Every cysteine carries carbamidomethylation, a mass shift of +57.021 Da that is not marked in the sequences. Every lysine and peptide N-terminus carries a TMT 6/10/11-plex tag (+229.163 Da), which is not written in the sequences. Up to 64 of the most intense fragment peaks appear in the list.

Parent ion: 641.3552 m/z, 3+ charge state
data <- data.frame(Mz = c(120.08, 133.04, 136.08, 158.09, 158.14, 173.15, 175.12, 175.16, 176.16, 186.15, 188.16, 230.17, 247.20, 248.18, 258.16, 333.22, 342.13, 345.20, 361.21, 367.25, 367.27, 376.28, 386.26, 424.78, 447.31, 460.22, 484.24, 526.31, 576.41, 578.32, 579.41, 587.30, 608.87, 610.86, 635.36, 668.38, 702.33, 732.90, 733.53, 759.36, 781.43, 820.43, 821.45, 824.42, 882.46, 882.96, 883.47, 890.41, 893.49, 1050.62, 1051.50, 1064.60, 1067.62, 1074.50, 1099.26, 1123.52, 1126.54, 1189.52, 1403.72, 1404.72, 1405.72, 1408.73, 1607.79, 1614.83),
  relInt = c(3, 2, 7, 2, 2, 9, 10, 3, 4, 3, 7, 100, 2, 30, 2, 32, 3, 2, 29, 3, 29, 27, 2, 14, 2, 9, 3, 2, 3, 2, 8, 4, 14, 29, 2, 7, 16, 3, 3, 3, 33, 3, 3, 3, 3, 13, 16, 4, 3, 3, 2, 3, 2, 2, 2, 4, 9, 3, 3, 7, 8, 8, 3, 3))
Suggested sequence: MPEDGLSDDKK
ID confidence: 99%
Not ruled out: none close
Mass error: +0.1 ppm
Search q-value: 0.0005
Source protein: Caldesmon (CALD1, Q05682)
Protein's organism: Homo sapiens
Neutral mass: 1921.044 Da
Residues the ladder does not order: S7-D8
Ion assignments: 230.17 (tag ion); 333.22 (a1); 342.13 (internal PED); 361.21 (b1); 367.27 (y2^2); 376.28 (y1); 424.78 (y3^2); 587.30 (b3); 610.86 (y7^2); 668.38 (y8^2); 702.33 (b4); 732.90 (y9^2); 733.53 (y2); 759.36 (b5); 781.43 (y10^2); 1050.62 (y5); 1074.50 (b8); 1189.52 (b9)

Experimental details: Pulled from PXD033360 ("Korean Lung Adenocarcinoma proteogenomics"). This one is from Homo sapiens. The digest was prepared with trypsin. Tandem mass spectra were obtained on Q Exactive by means of HCD fragmentation.